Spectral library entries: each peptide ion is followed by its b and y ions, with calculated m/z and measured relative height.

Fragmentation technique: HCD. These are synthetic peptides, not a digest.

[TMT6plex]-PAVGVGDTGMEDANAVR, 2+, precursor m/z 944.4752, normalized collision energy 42
  175.119 | 690 <y1>
  274.187 | 60 <y2>
  327.223 | 70 <b1>
  345.224 | 100 <y3>
  398.260 | 900 <b2>
  459.267 | 60 <y4>
  497.328 | 330 <b3>
  530.305 | 1000 <y5>
  554.350 | 400 <b4>
  645.331 | 180 <y6>
  653.418 | 190 <b5>
  710.440 | 50 <b6>
  774.374 | 30 <y7>
  825.467 | 190 <b7>
  905.415 | 20 <y8>
  926.514 | 60 <b8>
  962.436 | 60 <y9>
  983.536 | 120 <b9>
  1063.484 | 280 <y10>
  1114.576 | 20 <b10>
  1235.532 | 30 <y12>
  1358.646 | 20 <b12>
  1391.622 | 40 <y14>
  1490.690 | 20 <y15>

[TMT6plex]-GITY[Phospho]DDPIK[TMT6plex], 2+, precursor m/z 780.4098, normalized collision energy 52
  287.192 | 1000 <b1>
  376.276 | 590 <y1>
  400.276 | 320 <b2>
  489.360 | 110 <y2>
  501.323 | 150 <b3>
  586.413 | 290 <y3>
  744.353 | 30 <b4>
  859.380 | 60 <b5>
  974.407 | 50 <b6>

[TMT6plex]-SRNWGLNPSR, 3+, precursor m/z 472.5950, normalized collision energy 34
  175.119 | 560 <y1>
  180.106 | 60 <y3^2>
  237.127 | 30 <y4^2>
  237.155 | 210 <b2^2>
  262.151 | 10 <y2>
  293.669 | 10 <y5^2>
  294.177 | 170 <b3^2>
  317.202 | 20 <b1>
  359.204 | 350 <y3>
  387.216 | 40 <b4^2>
  415.219 | 20 <y7^2>
  415.727 | 120 <b5^2>
  472.269 | 960 <b6^2>
  529.291 | 1000 <b7^2>
  550.291 | 20 <y9^2>
  577.817 | 90 <b8^2>
  586.331 | 130 <y5>
  621.333 | 360 <b9^2>
  643.352 | 230 <y6>
  829.432 | 70 <y7>
  830.447 | 40 <b5>
  943.474 | 40 <y8>
  1057.574 | 20 <b7>

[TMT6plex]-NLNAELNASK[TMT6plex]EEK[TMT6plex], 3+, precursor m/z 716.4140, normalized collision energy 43
  344.213 | 1000 <b1>
  376.276 | 270 <y1>
  457.297 | 340 <b2>
  505.318 | 160 <y2>
  539.829 | 10 <y5^2>
  571.340 | 600 <b3>
  575.348 | 10 <y6^2>
  634.361 | 120 <y3>
  642.377 | 250 <b4>
  771.420 | 360 <b5>
  884.504 | 80 <b6>
  998.547 | 70 <b7>
  1069.584 | 20 <b8>
  1078.651 | 20 <y5>
  1149.688 | 10 <y6>
  1156.616 | 10 <b9>

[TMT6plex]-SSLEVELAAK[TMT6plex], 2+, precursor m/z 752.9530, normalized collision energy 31
  317.202 | 360 <b1>
  376.276 | 710 <y1>
  404.234 | 360 <b2>
  447.313 | 720 <y2>
  517.318 | 460 <b3>
  518.350 | 720 <y3>
  631.434 | 730 <y4>
  646.361 | 940 <b4>
  745.429 | 780 <b5>
  760.477 | 900 <y5>
  859.545 | 680 <y6>
  874.472 | 1000 <b6>
  987.556 | 710 <b7>
  988.588 | 660 <y7>
  1058.593 | 640 <b8>
  1101.672 | 270 <y8>
  1129.630 | 470 <b9>
  1188.704 | 320 <y9>